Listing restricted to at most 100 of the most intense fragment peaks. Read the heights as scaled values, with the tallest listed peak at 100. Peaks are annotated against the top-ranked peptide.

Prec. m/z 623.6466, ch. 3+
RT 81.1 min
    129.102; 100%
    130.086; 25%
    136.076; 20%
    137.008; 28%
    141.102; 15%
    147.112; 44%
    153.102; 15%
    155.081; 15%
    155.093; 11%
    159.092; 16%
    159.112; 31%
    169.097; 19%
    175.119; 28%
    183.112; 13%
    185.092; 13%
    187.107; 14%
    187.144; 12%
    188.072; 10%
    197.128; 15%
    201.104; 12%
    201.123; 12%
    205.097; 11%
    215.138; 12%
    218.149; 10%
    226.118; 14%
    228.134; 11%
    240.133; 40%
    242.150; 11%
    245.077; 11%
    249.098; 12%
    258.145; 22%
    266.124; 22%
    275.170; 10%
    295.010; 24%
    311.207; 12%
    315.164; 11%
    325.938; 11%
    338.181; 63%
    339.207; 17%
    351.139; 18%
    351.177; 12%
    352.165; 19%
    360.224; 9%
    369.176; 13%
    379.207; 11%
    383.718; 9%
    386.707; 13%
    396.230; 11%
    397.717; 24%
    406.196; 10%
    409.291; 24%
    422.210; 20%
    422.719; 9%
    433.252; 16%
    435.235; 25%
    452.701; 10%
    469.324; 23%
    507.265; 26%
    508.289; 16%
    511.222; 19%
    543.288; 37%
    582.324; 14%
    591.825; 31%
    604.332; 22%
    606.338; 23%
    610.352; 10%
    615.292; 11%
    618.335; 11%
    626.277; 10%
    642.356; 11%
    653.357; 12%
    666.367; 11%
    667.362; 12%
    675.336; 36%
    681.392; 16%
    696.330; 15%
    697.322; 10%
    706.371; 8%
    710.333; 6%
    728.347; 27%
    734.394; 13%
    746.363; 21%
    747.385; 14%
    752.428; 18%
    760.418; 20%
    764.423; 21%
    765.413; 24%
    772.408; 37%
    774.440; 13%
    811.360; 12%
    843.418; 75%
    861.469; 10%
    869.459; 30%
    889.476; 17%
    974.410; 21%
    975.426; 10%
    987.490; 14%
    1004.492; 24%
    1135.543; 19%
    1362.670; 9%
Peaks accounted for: {"y1-H2O": 129.102, "y1-NH3": 130.086, "y1": 147.112, "b2-NH3": 249.098, "y2-NH3": 258.145, "b2": 266.124, "y2": 275.170, "b3": 379.207, "b4": 507.265, "y4-NH3": 543.288, "b5": 606.338, "b6": 734.394, "y6": 774.440, "y7": 889.476, "y8-NH3": 987.490, "y8": 1004.492, "y9": 1135.543, "y11": 1362.670}
Leading candidate: HQLQVQMDDTLREQK (prob. 99%)
Mods: none | Calculated mass: 1867.9210 Da | Precursor error: -1.6 ppm | Bonds covered: 10 of 14 | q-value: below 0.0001 | Neutral mass: 1867.918 Da

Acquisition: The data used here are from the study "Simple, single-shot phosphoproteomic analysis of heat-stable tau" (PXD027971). Organisms in this study: Macaca mulatta and Rattus norvegicus. Sample conditions: material: dorsolateral prefrontal cortex; time: 25.3 years of age; age group: aged; extract: heat-stable fraction, total lysate (unenriched). Enzymatic digestion was performed using trypsin. Acquisition instrument: Q Exactive.